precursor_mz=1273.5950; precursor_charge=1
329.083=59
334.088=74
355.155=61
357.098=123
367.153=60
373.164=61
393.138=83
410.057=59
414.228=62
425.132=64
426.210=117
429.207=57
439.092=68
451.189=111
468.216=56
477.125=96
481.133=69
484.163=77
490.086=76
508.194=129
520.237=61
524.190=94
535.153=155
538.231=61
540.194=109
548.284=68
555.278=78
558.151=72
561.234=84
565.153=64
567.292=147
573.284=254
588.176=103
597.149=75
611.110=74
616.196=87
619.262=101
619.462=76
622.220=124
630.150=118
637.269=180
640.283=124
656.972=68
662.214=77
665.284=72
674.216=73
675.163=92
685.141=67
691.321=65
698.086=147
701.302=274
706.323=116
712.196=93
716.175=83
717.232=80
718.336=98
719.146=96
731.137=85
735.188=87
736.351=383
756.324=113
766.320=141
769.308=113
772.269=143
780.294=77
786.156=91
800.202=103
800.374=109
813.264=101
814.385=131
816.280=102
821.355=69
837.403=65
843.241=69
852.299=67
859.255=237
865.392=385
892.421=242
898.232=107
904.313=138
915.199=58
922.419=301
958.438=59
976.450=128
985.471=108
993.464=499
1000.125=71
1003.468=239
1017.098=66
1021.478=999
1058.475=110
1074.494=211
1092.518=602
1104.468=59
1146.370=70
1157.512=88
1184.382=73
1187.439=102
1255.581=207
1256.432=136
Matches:
1. VTDGSLYEGVAY - 0.99
PTMs: none
Precursor error: +0.3 ppm
Share of listed intensity explained: 35%
Backbone bonds with an ion: 9 of 11
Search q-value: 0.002
From protein: Dermatan-sulfate epimerase (DSE, Q9UL01)
Residues: 250-261
Observed mass: 1272.588 Da
Order not fixed by the main ion series: V1-D3
Marked peaks: 1021.478 = b10 | 1092.518 = b11 | 865.392 = b8 | 736.351 = b7 | 922.419 = b9 | 701.302 = y6 | 573.284 = b6 | 1003.468 = b10-H2O | 1074.494 = b11-H2O | 1255.581 = precursor-H2O | 814.385 = y7 | 718.336 = b7-H2O | 555.278 = b6-H2O | 837.403 = a8 | 373.164 = b4 | 538.231 = y5 | 958.438 = y9

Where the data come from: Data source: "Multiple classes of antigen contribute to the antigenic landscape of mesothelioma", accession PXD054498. The sample analysed here came from Homo sapiens. Conditions of this sample: material: pleural effusion cells; clinical group: epithelioid malignant pleural mesothelioma; extract: HLA class I peptides (W6/32 immunoprecipitation). A protease was not used on the sample before the peptides were measured. MS instrument: Bruker Daltonics timsTOF series.